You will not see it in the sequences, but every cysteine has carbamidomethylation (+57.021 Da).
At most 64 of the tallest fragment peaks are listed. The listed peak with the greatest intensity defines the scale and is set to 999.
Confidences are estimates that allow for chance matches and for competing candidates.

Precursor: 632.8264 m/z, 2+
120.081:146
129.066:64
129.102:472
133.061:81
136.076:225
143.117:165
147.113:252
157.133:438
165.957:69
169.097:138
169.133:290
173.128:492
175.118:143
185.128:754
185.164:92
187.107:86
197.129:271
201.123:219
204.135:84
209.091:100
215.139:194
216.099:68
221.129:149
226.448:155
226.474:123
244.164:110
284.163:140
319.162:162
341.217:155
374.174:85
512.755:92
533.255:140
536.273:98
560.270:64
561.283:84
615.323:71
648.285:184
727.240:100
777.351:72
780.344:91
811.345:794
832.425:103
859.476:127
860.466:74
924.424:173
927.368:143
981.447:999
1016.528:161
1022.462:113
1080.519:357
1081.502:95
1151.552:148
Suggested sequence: LAVGIYDDVDGK (99%)
Mods: none
Elemental formula: C56H89N13O20
Monoisotopic mass: 1263.6347 Da
Error: +2.8 ppm
Matched intensity: 53%
Order not shown by the fragments: D8-V9
Ions assigned:
m/z 147.113: y1
m/z 204.135: y2
m/z 319.162: y3
m/z 533.255: y5
m/z 648.285: y6
m/z 811.345: y7
m/z 924.424: y8
m/z 981.447: y9
m/z 1080.519: y10
m/z 1151.552: y11
m/z 185.128: b2
m/z 341.217: b4
m/z 129.102: y1-H2O
m/z 187.107: y2-NH3
m/z 157.133: a2
m/z 136.076: imm(Y)

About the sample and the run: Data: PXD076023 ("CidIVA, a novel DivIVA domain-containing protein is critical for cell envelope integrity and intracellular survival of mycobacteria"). Recorded for this sample: organism: Mycobacterium smegmatis; material: cell lysate immunoprecipitate; treatment: anti-FLAG pull-down; time: 12 h growth. The digestion used trypsin. The measurements used orbitrap as the mass spectrometer and HCD for fragmentation.